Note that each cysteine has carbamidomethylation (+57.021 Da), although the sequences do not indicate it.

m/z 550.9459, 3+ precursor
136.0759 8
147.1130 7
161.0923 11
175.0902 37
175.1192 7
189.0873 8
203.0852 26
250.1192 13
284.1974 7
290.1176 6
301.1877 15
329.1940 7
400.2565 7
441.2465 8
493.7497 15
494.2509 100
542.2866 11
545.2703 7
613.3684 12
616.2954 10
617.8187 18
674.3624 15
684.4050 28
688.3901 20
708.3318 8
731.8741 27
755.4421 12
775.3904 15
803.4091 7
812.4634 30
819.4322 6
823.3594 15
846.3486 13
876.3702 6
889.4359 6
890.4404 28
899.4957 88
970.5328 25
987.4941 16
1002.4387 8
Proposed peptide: TSDLSEENKINSSVK
Est. probability: 99%
Not ruled out: nothing close
Molecular formula: C67H115N19O29; Mass error: +3.1 ppm; Neutral mass: 1649.816 Da; Order not fixed by the main ion series: S5-N11, S12-V14
Ions assigned: y1 (147.1130); a2 (161.0923); b2 (189.0873); precursor-17^3 (545.2703); b11^2 (616.2954); y11^2 (617.8187); y12^2 (674.3624); y13^2 (731.8741); y14^2 (775.3904)

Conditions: Taxonomy: Cricetulus griseus. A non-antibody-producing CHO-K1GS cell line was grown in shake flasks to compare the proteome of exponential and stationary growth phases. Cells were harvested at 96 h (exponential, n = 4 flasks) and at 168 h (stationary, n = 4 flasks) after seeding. Experimental condition: strain: CHO-K1GS (non-antibody producing); material: cell pellet; medium: CD FortiCHO with 4 mM L-glutamine; treatment: cycloheximide before harvest; dose: 100 µg/ml for 5 min; time: 96 h (exponential phase). Cleaved with trypsin. Fragment spectra were generated by HCD and measured on Orbitrap Eclipse.